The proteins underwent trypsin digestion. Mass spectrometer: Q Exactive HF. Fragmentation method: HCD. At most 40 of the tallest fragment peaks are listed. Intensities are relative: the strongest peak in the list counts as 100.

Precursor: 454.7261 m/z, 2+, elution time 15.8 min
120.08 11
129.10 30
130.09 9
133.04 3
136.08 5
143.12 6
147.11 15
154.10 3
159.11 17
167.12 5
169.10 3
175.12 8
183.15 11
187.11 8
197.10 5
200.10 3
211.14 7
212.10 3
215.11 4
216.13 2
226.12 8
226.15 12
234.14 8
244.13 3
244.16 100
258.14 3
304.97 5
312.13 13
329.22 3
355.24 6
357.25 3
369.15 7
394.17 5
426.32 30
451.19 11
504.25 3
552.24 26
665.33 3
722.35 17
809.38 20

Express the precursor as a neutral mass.
(m/z − 1.00728) × 2 = 907.438 Da.

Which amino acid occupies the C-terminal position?
It is lysine (K).

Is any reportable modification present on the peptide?
Yes, this peptide carries carbamidomethylation on C7.

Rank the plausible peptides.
{"VSGITGC[+57.0215]SK": 0.99}

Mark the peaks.
ion	m/z
y1-H2O	129.10
y1-NH3	130.09
Imm-C(cam)	133.04
y1	147.11
a2	159.11
b2-H2O	169.10
b2	187.11
a3	216.13
b3-H2O	226.12
y2	234.14
int. SGI	258.14
y3	394.17
y4	451.19
y5	552.24
y6	665.33
y7	722.35
y8	809.38

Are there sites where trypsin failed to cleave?
None.

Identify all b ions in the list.
b2.

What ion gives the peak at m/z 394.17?
m/z 394.17 is assigned as y3, that is, the last 3 residues (CSK), charge 1+.